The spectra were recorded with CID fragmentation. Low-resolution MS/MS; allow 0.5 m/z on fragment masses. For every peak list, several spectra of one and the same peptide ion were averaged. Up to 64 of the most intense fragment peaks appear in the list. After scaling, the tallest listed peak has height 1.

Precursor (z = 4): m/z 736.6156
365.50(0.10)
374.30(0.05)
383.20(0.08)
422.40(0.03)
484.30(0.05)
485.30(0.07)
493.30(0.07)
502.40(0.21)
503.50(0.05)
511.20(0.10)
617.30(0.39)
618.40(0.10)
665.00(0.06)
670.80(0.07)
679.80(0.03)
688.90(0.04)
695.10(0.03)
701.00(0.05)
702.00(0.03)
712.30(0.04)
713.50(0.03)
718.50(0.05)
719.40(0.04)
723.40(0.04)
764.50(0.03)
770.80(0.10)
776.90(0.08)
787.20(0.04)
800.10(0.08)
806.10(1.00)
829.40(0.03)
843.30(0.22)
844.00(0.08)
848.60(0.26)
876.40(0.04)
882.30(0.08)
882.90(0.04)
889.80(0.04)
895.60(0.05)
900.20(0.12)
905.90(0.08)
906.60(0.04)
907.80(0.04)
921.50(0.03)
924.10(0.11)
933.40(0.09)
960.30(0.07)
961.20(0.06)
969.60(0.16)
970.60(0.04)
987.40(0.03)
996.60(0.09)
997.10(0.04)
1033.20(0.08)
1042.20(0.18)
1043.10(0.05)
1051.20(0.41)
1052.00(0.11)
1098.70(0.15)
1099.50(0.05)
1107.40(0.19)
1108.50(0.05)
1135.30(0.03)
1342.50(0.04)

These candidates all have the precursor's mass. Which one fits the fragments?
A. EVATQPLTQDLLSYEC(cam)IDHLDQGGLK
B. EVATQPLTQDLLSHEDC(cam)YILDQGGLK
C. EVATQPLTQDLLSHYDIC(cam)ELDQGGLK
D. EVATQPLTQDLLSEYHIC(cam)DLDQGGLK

B

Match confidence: 99%
Explained peaks:
* 374.30 = y4
* 502.40 = y5
* 617.30 = y6
* 843.30 = y8
* 806.10 = y21+++
* 848.60 = y22+++
* 969.60 = b17++
* 1051.20 = b18++
* 1107.40 = b19++
* 484.30 = y5-H2O
* 712.30 = y7-H2O
* 383.20 = b4-H2O
* 511.20 = b5-H2O
* 1042.20 = b18-H2O++
* 1098.70 = b19-H2O++
* 503.50 = y5 isotope
* 618.40 = y6 isotope